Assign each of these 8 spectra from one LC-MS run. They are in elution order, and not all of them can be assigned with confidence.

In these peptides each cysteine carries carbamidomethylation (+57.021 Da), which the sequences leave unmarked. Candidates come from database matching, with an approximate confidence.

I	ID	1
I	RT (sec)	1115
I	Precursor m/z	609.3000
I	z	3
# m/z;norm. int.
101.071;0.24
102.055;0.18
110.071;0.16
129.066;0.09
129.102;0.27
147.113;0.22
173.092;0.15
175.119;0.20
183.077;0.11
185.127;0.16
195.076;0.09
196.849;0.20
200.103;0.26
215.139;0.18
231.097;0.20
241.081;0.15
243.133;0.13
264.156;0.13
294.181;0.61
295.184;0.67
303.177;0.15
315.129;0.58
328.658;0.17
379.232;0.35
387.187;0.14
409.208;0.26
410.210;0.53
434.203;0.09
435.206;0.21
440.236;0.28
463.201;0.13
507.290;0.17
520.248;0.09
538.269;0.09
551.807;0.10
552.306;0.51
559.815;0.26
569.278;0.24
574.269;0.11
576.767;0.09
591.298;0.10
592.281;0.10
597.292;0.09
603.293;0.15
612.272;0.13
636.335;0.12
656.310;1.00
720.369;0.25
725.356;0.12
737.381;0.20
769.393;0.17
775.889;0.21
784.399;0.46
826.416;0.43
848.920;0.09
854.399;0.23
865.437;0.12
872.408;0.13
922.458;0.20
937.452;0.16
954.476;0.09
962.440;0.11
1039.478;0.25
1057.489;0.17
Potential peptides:
- EEQSRLEQGLSEHQR (prob. 99%)
Annotated peaks: 101.071 = Imm-Q, 102.055 = a1, 110.071 = Imm-H, 175.119 = y1, 215.139 = int(LE-28), 231.097 = a2, 241.081 = b2-18, 243.133 = int(LE), 303.177 = y2, 315.129 = int(EQG), 328.658 = y5(2+), 387.187 = int(GLSE), 440.236 = y3, 520.248 = b9-18(2+), 569.278 = y4, 603.293 = precursor-18(3+), 612.272 = b5-18, 656.310 = y5, 720.369 = y12(2+), 725.356 = b6-18, 769.393 = y6, 775.889 = y13-17(2+), 784.399 = y13(2+), 826.416 = y7, 848.920 = y14(2+), 854.399 = b7-18, 872.408 = b7, 937.452 = y8-17, 954.476 = y8, 1039.478 = b9-18, 1057.489 = b9

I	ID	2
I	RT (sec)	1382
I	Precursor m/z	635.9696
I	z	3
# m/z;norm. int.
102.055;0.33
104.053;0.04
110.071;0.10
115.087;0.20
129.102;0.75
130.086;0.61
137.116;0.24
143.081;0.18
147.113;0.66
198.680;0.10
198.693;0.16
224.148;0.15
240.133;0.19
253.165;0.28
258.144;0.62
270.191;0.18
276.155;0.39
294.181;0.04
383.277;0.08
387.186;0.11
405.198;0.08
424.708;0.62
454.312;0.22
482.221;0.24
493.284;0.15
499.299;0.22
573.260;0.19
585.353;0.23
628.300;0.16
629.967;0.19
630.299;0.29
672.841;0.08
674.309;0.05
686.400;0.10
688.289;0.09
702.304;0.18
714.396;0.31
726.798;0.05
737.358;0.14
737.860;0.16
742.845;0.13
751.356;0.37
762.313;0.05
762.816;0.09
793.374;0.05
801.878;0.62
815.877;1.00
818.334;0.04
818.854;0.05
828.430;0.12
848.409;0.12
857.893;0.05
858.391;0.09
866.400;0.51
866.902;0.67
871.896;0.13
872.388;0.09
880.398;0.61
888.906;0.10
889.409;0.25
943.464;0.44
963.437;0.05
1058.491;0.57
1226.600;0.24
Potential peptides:
- LRIAMENDDGRTEEEK (prob. 99%)
Annotated peaks: 102.055 = Imm-E, 104.053 = Imm-M, 129.102 = y1-18, 130.086 = y1-17, 147.113 = y1, 253.165 = b2-17, 258.144 = y2-18, 270.191 = b2, 276.155 = y2, 383.277 = b3, 387.186 = y3-18, 405.198 = y3, 424.708 = y7(2+), 454.312 = b4, 482.221 = y8(2+), 585.353 = b5, 629.967 = precursor-18(3+), 630.299 = precursor-17(3+), 686.400 = a6, 714.396 = b6, 726.798 = y12(2+), 742.845 = b13-17(2+), 751.356 = b13(2+), 762.313 = y13(2+), 762.816 = y13(2+) M+1, 815.877 = b14(2+), 818.854 = y14(2+), 828.430 = b7, 848.409 = y7, 880.398 = b15(2+), 943.464 = b8, 963.437 = y8, 1058.491 = b9

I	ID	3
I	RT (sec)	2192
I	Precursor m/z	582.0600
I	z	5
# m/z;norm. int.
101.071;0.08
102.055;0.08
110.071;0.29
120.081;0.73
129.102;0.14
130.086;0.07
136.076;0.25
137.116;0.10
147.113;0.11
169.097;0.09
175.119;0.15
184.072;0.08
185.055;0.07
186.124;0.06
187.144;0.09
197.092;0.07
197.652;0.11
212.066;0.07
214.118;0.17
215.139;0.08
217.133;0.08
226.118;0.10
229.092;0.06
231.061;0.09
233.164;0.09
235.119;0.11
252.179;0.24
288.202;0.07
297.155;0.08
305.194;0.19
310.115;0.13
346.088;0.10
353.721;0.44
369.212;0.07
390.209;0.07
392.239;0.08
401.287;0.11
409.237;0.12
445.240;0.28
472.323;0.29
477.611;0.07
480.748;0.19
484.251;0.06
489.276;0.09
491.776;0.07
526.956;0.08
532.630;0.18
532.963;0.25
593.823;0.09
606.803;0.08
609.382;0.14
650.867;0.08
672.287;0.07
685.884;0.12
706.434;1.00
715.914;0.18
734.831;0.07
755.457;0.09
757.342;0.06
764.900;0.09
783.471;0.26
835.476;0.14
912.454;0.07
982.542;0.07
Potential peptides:
- VNNPDNHAHYTEADDDDFEPHAIIR picked at isotope +1 (prob. 75%)
- VNN[Deamidated]PDNHAHYTEADDDDFEPHAIIR (prob. 5%)
- VNNPDN[Deamidated]HAHYTEADDDDFEPHAIIR (prob. 5%)
Annotated peaks for the first candidate: 102.055 = Imm-E, 110.071 = Imm-H, 120.081 = Imm-F, 136.076 = Imm-Y, 175.119 = y1, 186.124 = a2, 197.092 = b2-17, 214.118 = b2, 229.092 = int(NN), 231.061 = int(DD), 235.119 = int(PH), 288.202 = y2, 305.194 = y5(2+), 346.088 = int(DDD), 353.721 = y6(2+), 401.287 = y3, 409.237 = y7-18(2+), 472.323 = y4, 491.776 = y8(2+), 606.803 = y10(2+), 609.382 = y5, 672.287 = int(PDNHAH), 706.434 = y6, 757.342 = y13(2+), 835.476 = y7, 982.542 = y8

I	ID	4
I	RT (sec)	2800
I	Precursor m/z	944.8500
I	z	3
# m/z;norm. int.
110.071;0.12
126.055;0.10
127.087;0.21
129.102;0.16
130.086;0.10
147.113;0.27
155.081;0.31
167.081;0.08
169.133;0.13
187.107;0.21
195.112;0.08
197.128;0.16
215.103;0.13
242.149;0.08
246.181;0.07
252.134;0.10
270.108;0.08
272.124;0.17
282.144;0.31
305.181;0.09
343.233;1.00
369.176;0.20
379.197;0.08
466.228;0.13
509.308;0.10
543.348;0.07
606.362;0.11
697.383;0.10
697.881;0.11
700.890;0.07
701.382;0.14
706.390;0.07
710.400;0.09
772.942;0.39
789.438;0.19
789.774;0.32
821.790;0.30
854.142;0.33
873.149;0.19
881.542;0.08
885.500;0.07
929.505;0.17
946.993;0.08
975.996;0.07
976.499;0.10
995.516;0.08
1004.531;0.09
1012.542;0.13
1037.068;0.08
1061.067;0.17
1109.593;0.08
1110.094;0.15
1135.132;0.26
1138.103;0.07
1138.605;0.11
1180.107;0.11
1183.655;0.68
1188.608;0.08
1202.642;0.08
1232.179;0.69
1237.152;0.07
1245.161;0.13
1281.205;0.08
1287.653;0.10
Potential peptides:
- DVGPPPPVSKPSEPRPSPEPQISIPVK picked at isotope +1 (prob. 90%)
Annotated peaks: 127.087 = int(GP-28), 129.102 = y1-18, 130.086 = y1-17, 147.113 = y1, 155.081 = int(GP), 169.133 = int(PV-28), 187.107 = a2, 195.112 = int(PP), 197.128 = int(PV), 215.103 = b2, 242.149 = int(QI), 246.181 = y2, 252.134 = int(GPP), 272.124 = b3, 282.144 = int(PSP), 343.233 = y3, 369.176 = b4, 466.228 = b5, 509.308 = int(PPVSK), 543.348 = y5, 606.362 = int(PPPVSK), 772.942 = y14(2+), 854.142 = y24(3+), 873.149 = y25(3+), 881.542 = y8, 929.505 = y17(2+), 975.996 = b19(2+), 976.499 = b19(2+) M+1, 1037.068 = y19(2+), 1135.132 = y21(2+), 1180.107 = b23-17(2+), 1183.655 = y22(2+), 1188.608 = b23(2+), 1232.179 = y23(2+), 1245.161 = b24(2+), 1287.653 = b13

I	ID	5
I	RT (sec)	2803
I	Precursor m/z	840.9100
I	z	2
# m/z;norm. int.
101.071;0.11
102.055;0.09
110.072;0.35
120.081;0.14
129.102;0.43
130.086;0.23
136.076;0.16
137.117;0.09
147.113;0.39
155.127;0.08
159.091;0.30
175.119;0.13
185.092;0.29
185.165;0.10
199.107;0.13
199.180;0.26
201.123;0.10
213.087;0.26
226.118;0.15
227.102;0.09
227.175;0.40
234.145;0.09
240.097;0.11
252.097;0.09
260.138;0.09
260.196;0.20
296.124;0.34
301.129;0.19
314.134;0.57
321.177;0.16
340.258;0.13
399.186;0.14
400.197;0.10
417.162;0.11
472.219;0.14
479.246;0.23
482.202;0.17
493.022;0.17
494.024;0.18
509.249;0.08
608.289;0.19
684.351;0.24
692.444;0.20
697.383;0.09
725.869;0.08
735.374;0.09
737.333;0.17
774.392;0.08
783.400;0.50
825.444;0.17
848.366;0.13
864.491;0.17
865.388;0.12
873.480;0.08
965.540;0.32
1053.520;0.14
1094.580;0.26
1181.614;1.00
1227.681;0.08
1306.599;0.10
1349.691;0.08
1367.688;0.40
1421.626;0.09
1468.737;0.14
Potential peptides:
- DPTWSETGDRYLLK (prob. 99%)
Annotated peaks: 102.055 = Imm-E, 129.102 = y1-18, 130.086 = y1-17, 136.076 = Imm-Y, 147.113 = y1, 159.091 = Imm-W, 185.092 = a2, 199.107 = int(PT), 213.087 = b2, 260.196 = y2, 296.124 = b3-18, 314.134 = b3, 472.219 = int(PTWS), 482.202 = b4-18, 684.351 = y11(2+), 692.444 = y5, 725.869 = y12-18(2+), 774.392 = y13-18(2+), 783.400 = y13(2+), 864.491 = y7, 965.540 = y8, 1094.580 = y9, 1181.614 = y10, 1349.691 = y11-18, 1367.688 = y11, 1421.626 = b12, 1468.737 = y12
Probable second peptide in the scan: ILLVDSPGMGNADDEQQEEGTSSK [z=3] - 227.175 = b2, 234.145 = y2, 321.177 = y3, 340.258 = b3, 479.246 = y5, 608.289 = y6, 737.333 = y7, 865.388 = y8

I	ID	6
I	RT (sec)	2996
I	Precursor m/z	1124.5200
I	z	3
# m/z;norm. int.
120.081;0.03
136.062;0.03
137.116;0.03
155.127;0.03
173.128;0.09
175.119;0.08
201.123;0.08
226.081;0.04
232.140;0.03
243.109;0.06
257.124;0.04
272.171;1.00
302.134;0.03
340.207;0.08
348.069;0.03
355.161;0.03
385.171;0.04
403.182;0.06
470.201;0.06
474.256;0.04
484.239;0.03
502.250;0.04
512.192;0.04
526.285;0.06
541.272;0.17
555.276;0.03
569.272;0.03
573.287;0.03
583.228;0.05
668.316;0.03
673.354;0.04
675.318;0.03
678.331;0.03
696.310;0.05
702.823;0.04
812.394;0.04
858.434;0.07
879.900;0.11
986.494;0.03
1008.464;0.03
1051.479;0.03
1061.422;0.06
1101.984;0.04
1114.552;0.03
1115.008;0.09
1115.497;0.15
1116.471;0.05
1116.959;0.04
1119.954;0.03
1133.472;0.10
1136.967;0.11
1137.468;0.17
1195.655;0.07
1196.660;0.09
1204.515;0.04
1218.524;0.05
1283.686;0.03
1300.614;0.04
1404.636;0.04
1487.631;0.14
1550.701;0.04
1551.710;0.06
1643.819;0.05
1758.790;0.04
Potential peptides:
- SLSDVAQAQELCGGPVPGEAPNGQGCLHPGDPR picked at isotope +1 (prob. 80%)
- anything else (prob. 20%)
Annotated peaks: 173.128 = a2, 175.119 = y1, 201.123 = b2, 243.109 = int(GQG), 272.171 = y2, 302.134 = int(SDV), 355.161 = int(PGEA), 385.171 = b4-18, 403.182 = b4, 474.256 = a5, 484.239 = b5-18, 502.250 = b5, 541.272 = y5, 555.276 = b6-18, 573.287 = b6, 678.331 = y6, 702.823 = y13(2+), 879.900 = y17(2+), 1008.464 = y9, 1115.008 = y22(2+), 1404.636 = y13, 1758.790 = y17

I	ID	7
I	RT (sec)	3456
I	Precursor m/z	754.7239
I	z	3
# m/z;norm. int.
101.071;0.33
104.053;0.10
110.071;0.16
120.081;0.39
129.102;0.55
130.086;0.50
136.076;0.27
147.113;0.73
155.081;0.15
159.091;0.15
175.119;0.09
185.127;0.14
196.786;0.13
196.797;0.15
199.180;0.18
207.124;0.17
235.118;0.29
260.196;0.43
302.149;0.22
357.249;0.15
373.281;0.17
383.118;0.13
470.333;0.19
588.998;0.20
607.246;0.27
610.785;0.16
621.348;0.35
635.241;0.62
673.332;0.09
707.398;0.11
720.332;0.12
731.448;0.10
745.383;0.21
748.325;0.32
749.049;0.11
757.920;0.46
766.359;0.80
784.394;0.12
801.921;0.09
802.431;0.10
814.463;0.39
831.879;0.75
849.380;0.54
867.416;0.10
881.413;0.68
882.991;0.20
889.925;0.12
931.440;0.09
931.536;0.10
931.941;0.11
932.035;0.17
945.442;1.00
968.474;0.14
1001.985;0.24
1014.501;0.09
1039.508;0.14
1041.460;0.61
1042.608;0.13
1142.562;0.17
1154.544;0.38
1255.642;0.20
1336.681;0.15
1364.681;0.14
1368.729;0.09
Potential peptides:
- [Gln->pyro-Glu]-QDSSPHLTSQRPVDMVQLLK (prob. 99%)
Annotated peaks: 101.071 = Imm-Q, 104.053 = Imm-M, 110.071 = Imm-H, 129.102 = y1-18, 130.086 = y1-17, 147.113 = y1, 207.124 = int(PH-28), 235.118 = int(PH), 260.196 = y2, 373.281 = y3, 383.118 = b4-18, 607.246 = a6, 610.785 = b11(2+), 635.241 = b6, 707.398 = y12(2+), 720.332 = a7, 731.448 = y6, 748.325 = b7, 749.049 = precursor-17(3+), 757.920 = y13(2+), 766.359 = b14(2+), 814.463 = y14(2+), 831.879 = b15(2+), 849.380 = b8, 881.413 = b16(2+), 882.991 = y15(2+), 945.442 = b17(2+), 1001.985 = b18(2+)

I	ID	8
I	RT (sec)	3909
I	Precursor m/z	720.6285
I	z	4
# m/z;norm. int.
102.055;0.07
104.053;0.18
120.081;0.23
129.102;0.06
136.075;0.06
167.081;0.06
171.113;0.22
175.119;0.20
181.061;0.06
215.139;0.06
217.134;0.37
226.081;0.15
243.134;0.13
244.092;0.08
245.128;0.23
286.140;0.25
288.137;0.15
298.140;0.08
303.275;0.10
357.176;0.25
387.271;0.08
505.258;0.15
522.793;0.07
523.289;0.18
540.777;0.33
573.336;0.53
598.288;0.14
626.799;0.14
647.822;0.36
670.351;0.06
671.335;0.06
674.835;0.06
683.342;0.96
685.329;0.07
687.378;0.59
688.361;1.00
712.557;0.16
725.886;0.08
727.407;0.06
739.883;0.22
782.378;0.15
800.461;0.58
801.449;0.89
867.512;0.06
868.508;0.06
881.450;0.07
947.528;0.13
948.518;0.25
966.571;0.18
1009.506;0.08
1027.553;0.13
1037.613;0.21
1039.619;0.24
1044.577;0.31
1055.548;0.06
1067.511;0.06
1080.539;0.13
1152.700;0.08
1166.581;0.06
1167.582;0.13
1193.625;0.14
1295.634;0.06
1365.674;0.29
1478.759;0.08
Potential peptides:
- LGDPAEYAHLVQAIIEN[Deamidated]PFLNGEVIR (prob. 75%)
- LGDPAEYAHLVQAIIENPFLN[Deamidated]GEVIR (prob. 15%)
- LGDPAEYAHLVQAIIENPFLNGEVIR picked at isotope +1 (prob. 10%)
Annotated peaks for the first candidate: 102.055 = Imm-E, 120.081 = Imm-F, 136.075 = Imm-Y, 171.113 = b2, 175.119 = y1, 215.139 = int(IE-28), 217.134 = int(PF-28), 243.134 = int(IE), 245.128 = int(PF), 286.140 = b3, 298.140 = int(PAE), 387.271 = y3, 522.793 = y9(2+), 573.336 = y5, 647.822 = b12(2+), 670.351 = y6-17, 674.835 = b13-17(2+), 683.342 = b13(2+), 687.378 = y6, 739.883 = b14(2+), 800.461 = y7, 947.528 = y8, 1027.553 = y9-17, 1044.577 = y9, 1067.511 = b10, 1166.581 = b11, 1365.674 = b13, 1478.759 = b14

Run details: Taxonomy: Homo sapiens. Recorded for this sample: strain: HEK293; material: cells; extract: total proteome; method: SILAC labelling; fraction: 07. Proteins were subjected to digestion with trypsin. The fragments were produced by HCD.